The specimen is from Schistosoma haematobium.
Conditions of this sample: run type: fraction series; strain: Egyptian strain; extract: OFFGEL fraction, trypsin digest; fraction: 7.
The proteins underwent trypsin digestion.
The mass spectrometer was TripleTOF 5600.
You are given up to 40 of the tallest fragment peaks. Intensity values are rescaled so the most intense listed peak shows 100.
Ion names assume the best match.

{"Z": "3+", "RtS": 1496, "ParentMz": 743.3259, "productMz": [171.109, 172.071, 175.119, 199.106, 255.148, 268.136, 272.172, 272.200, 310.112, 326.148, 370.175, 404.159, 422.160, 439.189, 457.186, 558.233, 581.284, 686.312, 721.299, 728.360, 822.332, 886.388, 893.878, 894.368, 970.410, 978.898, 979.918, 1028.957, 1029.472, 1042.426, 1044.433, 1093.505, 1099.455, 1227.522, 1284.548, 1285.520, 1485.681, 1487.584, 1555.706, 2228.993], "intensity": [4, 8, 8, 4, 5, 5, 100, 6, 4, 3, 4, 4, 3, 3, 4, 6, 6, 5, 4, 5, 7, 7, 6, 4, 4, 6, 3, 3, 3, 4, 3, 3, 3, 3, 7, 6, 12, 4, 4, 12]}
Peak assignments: 1555.71 (y14) | 886.39 (y16²⁺) | 1028.96 (y19²⁺) | 172.07 (b2) | 457.19 (b5)
Top hit: GNGNNDTVAMVTNQVDGFSC[Carbamidomethyl]K (toss-up, 60%)